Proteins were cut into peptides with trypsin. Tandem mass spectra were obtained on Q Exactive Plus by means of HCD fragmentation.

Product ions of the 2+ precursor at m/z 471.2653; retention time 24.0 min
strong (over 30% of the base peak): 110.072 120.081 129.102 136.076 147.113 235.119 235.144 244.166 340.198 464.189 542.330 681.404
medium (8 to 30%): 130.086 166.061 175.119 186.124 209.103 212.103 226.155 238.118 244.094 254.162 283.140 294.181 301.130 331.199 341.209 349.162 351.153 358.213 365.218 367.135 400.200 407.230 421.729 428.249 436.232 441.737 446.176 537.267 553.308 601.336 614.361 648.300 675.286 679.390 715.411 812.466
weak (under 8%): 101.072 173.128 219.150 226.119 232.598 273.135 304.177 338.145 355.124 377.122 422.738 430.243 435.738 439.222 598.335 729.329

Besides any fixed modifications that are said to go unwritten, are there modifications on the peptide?
No, none to report.

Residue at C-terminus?
K (lysine).

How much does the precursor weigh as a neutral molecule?
The neutral mass is 940.516 Da, from (m/z − 1.00728) × 2.

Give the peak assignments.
[(136.076, "imm Y"), (110.072, "imm H"), (129.102, "y1-18"), (235.144, "a2"), (340.198, "y6^2"), (244.166, "y2"), (147.113, "y1"), (542.330, "y5"), (436.232, "internal HALN"), (679.390, "y6"), (226.155, "y2-18"), (130.086, "y1-17"), (400.200, "b3"), (421.729, "y7^2"), (358.213, "y3")]

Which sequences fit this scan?
VYHALNPK (almost certain)

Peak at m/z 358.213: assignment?
The signal at m/z 358.213 corresponds to y3, namely the last 3 residues (NPK), charge 1+.

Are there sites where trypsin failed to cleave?
No missed cleavages.

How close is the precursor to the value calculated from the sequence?
Theory gives m/z 471.2638; the error is then +3.2 ppm.